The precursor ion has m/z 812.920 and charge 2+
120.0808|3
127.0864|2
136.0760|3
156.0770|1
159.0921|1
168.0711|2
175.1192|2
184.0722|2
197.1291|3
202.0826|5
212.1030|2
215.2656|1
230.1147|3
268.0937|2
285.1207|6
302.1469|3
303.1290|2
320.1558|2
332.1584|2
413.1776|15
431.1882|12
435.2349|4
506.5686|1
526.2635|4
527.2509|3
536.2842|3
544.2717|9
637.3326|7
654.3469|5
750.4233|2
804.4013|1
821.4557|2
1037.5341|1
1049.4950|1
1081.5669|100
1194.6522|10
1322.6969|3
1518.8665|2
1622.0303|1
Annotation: [(136.0760, "immonium Y"), (175.1192, "y1+"), (184.0722, "b2-H2O+"), (202.0826, "b2+"), (212.1030, "int. TQ-H2O"), (230.1147, "int. TQ"), (285.1207, "b3-H2O+"), (303.1290, "b3+"), (332.1584, "int. PYA"), (413.1776, "b4-H2O+"), (431.1882, "b4+"), (435.2349, "y3+"), (526.2635, "b5-H2O+"), (527.2509, "b5-NH3+"), (536.2842, "y4+"), (544.2717, "b5+"), (637.3326, "y5+"), (750.4233, "y6+"), (821.4557, "y7+"), (1081.5669, "y9+"), (1194.6522, "y10+"), (1322.6969, "y11+")]
Best match: [+57.0215]-SGTQLPYAITTPYR (0.70); alternatively none of these (0.30)
Neutral mass: 1623.825 Da

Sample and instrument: Sample organism: Pseudomonas aeruginosa BWHPSA046. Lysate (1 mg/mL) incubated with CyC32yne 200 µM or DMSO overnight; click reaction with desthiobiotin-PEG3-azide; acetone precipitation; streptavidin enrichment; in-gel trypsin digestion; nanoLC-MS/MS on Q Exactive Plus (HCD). The sample: strain: PAO1; material: total cell lysate; extract: streptavidin enrichment of desthiobiotin-clicked proteins. Protein cleavage by trypsin. The instrument used was Q Exactive Plus. Charge deconvolution was applied to those fragments whose charge was readable.